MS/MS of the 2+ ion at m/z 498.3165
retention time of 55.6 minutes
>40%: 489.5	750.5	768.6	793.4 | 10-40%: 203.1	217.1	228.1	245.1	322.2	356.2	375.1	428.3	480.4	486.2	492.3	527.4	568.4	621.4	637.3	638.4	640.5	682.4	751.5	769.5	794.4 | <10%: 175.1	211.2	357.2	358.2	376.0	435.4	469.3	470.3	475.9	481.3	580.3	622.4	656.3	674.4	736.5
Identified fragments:
428.3 y4
527.4 y5
640.5 y6
768.6 y7
228.1 b2
356.2 b3
469.3 b4
568.4 b5
211.2 b2-NH3
489.5 p-H2O(2+)
769.5 y7+i
Ranking:
1. VQQLVPLAK (99%)
Modified residues: none
Formula: C46H82N12O12
Monoisotopic mass: 994.6175 Da
Mass error: +0.9 ppm
Share of listed intensity explained: 43%
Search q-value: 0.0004
From protein: Oxidoreductase, aldo/keto reductase family (MXAN_6482, Q1CYB9)

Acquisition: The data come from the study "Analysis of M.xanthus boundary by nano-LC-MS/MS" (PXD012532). Organism of origin: Myxococcus xanthus DK 1622. The sample: strain: DK1622; material: colony cells from interaction zone; medium: CTT agar (1.5%); pairing: wild type with wild type (non-boundary); genotype: wild type. For digestion, trypsin was used. Instrument and fragmentation method: LTQ Orbitrap Velos, CID. Fragment tolerance: 0.5 m/z.